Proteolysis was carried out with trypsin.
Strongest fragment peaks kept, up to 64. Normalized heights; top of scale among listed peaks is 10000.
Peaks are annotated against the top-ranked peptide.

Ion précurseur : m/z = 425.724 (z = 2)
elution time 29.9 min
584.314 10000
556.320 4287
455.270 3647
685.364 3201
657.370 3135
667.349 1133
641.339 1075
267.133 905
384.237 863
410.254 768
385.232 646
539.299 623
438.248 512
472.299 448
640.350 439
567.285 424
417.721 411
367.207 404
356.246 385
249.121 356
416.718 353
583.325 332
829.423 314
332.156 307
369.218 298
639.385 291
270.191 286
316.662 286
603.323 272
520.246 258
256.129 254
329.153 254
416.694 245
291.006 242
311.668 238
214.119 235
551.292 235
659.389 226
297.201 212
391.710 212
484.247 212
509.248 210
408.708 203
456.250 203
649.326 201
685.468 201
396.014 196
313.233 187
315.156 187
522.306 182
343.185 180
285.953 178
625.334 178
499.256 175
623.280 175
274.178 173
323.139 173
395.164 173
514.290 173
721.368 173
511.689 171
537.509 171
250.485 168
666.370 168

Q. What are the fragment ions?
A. [(249.12, "y2-H2O"), (267.13, "y2"), (270.19, "b2"), (343.19, "b6^2+"), (367.21, "b3-NH3"), (384.24, "b3"), (416.72, "precursor-H2O^2+"), (438.25, "b4-NH3"), (455.27, "b4"), (556.32, "a5"), (567.29, "b5-NH3"), (584.31, "b5"), (657.37, "a6"), (667.35, "b6-H2O"), (685.36, "b6")]

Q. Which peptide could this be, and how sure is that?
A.
1) RLNAETF, 95%

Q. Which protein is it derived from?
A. Protein LSM14 homolog A (LSM14A, Q8ND56), residues 390 to 396.

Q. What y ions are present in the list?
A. y2.